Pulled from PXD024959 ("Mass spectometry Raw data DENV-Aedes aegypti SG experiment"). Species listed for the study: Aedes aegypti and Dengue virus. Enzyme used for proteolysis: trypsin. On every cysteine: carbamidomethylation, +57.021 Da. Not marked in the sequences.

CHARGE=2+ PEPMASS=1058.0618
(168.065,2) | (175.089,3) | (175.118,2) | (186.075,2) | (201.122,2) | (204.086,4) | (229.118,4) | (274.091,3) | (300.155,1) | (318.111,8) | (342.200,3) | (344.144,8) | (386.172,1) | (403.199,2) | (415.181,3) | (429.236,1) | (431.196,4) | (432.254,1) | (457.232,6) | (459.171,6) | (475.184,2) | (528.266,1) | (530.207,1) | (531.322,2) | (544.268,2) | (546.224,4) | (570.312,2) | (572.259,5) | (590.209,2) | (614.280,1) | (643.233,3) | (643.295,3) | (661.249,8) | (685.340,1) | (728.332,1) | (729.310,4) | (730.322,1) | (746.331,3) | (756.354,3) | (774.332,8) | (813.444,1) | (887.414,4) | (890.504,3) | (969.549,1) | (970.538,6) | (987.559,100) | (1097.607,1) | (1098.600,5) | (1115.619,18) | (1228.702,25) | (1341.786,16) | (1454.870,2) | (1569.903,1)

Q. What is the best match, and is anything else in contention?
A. {"AMDLDDIILQPPYVVTGVR": "very strong"}

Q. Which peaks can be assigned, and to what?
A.
175.118  y1
432.254  y4
531.322  y5
890.504  y8
987.559  y9
1115.619  y10
1228.702  y11
1341.786  y12
1454.870  y13
1569.903  y14
318.111  b3
431.196  b4
546.224  b5
661.249  b6
774.332  b7
887.414  b8
969.549  y9-H2O
970.538  y9-NH3
1097.607  y10-H2O
1098.600  y10-NH3
643.233  b6-H2O
175.089  a2
403.199  a4
201.122  internal-VT
229.118  internal-DL
342.200  internal-DII
344.144  internal-DLD
459.171  internal-DLDD
475.184  internal-MDLD

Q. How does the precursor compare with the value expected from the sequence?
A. Theoretical m/z = 1058.0614, thus error = +0.4 ppm.

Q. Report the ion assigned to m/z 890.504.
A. m/z 890.504, ion y8, the last 8 residues (PYVVTGVR), charge 1+.